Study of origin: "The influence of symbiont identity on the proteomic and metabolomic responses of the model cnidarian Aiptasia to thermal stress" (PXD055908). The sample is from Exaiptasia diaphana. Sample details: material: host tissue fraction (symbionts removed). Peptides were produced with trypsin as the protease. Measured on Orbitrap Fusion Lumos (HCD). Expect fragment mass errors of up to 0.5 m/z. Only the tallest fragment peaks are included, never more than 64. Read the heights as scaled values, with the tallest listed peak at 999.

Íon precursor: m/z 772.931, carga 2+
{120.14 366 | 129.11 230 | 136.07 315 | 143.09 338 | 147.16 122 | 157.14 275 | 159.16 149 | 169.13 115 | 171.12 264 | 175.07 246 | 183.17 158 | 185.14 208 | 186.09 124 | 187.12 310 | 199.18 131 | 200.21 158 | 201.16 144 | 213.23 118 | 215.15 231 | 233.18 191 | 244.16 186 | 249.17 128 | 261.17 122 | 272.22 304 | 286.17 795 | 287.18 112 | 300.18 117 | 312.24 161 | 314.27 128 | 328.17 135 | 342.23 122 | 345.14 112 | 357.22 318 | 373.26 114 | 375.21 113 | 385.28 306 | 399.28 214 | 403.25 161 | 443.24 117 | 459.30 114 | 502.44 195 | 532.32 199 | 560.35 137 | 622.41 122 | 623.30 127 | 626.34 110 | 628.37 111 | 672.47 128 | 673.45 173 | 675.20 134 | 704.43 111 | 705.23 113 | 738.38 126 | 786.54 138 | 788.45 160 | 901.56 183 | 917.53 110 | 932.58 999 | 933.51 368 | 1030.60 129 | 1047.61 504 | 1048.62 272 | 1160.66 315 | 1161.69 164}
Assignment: AVDVLDPYGIELLK - almost certain
Intensity explained: 45%
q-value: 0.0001
Observed mass: 1543.847 Da
Order taken from the database: A1-V2, P7-Y8, G9-I10
Assigned peaks:
{120.14 366 <?> | 129.11 230 <y1-H2O> | 136.07 315 <Imm-Y> | 143.09 338 <a2> | 147.16 122 <y1> | 157.14 275 <?> | 159.16 149 <?> | 169.13 115 <?> | 171.12 264 <b2> | 175.07 246 <?> | 183.17 158 <?> | 185.14 208 <?> | 186.09 124 <?> | 187.12 310 <?> | 199.18 131 <?> | 200.21 158 <?> | 201.16 144 <?> | 213.23 118 <?> | 215.15 231 <?> | 233.18 191 <?> | 244.16 186 <?> | 249.17 128 <?> | 261.17 122 <?> | 272.22 304 <?> | 286.17 795 <b3> | 287.18 112 <?> | 300.18 117 <?> | 312.24 161 <?> | 314.27 128 <?> | 328.17 135 <?> | 342.23 122 <?> | 345.14 112 <?> | 357.22 318 <a4> | 373.26 114 <y3> | 375.21 113 <?> | 385.28 306 <b4> | 399.28 214 <?> | 403.25 161 <?> | 443.24 117 <?> | 459.30 114 <?> | 502.44 195 <y4> | 532.32 199 <?> | 560.35 137 <?> | 622.41 122 <?> | 623.30 127 <?> | 626.34 110 <?> | 628.37 111 <?> | 672.47 128 <y6> | 673.45 173 <?> | 675.20 134 <?> | 704.43 111 <?> | 705.23 113 <?> | 738.38 126 <?> | 786.54 138 <?> | 788.45 160 <?> | 901.56 183 <?> | 917.53 110 <?> | 932.58 999 <y8> | 933.51 368 <y8 iso1> | 1030.60 129 <y9-NH3> | 1047.61 504 <y9> | 1048.62 272 <y9 iso1> | 1160.66 315 <y10> | 1161.69 164 <y10 iso1>}